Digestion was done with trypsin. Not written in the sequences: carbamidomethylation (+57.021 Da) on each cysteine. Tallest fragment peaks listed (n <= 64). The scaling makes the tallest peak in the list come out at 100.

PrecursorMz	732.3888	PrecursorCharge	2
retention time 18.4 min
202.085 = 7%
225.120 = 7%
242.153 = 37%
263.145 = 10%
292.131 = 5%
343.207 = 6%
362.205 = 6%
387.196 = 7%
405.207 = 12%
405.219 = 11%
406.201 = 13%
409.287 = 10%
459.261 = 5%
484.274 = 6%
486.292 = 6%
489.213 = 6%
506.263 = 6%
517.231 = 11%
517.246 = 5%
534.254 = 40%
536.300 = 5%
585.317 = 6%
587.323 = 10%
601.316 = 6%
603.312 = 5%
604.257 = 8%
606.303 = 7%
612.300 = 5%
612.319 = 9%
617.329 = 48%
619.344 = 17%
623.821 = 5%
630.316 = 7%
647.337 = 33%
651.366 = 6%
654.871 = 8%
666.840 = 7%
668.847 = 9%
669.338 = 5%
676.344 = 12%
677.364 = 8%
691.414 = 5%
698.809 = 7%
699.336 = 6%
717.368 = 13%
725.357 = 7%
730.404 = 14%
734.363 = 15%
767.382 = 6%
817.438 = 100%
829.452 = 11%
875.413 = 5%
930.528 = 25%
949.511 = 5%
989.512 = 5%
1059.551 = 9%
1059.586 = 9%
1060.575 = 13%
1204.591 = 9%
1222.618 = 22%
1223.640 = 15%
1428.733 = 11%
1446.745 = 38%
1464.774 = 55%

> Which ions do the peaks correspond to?
617.329	y5
730.404	y6 +L
817.438	y7 +S
930.528	y8 +L
1059.551	y9 +E
1222.618	y10 +Y
242.153	b2 +LQ
405.219	b3 +Y
534.254	b4 +E
647.337	b5 +L
734.363	b6 +S
603.312	y10-NH3²⁺
666.840	y11-H2O²⁺
225.120	b2-NH3
387.196	b3-H2O
517.231	b4-NH3
630.316	b5-NH3
829.452	b7-H2O
619.344	a5

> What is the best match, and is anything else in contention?
LQYELSLNQLDK
Certainty: 0.99

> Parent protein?
Vacuolar protein sorting-associated protein 30 (VPS30, Q02948), residues 305 to 316.

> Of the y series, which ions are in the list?
y5, y6, y7, y8, y9 and y10.